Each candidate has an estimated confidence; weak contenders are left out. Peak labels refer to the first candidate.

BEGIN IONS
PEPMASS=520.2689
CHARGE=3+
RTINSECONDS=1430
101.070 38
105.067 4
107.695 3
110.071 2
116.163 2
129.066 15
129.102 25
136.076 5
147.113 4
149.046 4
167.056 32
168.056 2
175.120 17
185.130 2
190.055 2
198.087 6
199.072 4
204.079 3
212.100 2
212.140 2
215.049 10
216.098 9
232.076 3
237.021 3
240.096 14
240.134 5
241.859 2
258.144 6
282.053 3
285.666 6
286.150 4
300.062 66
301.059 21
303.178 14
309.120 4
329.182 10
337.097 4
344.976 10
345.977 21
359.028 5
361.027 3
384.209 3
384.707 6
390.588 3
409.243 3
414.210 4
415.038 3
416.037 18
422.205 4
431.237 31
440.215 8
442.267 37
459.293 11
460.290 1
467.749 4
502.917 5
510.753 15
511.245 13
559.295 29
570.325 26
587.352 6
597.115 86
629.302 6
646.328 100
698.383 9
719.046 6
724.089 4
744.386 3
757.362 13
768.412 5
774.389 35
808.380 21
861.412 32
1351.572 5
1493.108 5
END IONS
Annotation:
| m/z | ion |
|---|---|
| 175.120 | y1 |
| 303.178 | y2 |
| 431.237 | y3 |
| 559.295 | y4 |
| 646.328 | y5 |
| 774.389 | y6 |
| 861.412 | y7 |
| 258.144 | b2 |
| 329.182 | b3 |
| 442.267 | b4 |
| 570.325 | b5 |
| 285.666 | b5++ |
| 698.383 | b6 |
| 286.150 | y2-NH3 |
| 414.210 | y3-NH3 |
| 629.302 | y5-NH3 |
| 757.362 | y6-NH3 |
| 422.205 | y7-H2O++ |
| 240.134 | b2-H2O |
| 384.209 | b7-H2O++ |
| 185.130 | int AL |
| 198.087 | int QS-H2O |
| 216.098 | int QS |
| 101.070 | imm(Q) |
Plausible peptides:
  KEALQQSQSQQQR | very strong, 99%
Mods: none
Molecular formula: C62H107N23O24
Mass error: -0.7 ppm
Intensity explained: 47%
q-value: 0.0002
Observed mass: 1557.785 Da
Stretches of unproven order: K1-E2

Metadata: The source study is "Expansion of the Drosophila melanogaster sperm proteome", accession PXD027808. The sample analysed here came from Drosophila melanogaster. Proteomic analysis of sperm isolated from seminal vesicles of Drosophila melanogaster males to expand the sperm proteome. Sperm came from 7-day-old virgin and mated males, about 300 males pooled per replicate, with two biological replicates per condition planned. Conditions of this sample: strain: w1118; material: sperm from seminal vesicles; time: 7 days old; medium: cornmeal medium. Cleavage enzyme: trypsin. Spectra from Q Exactive.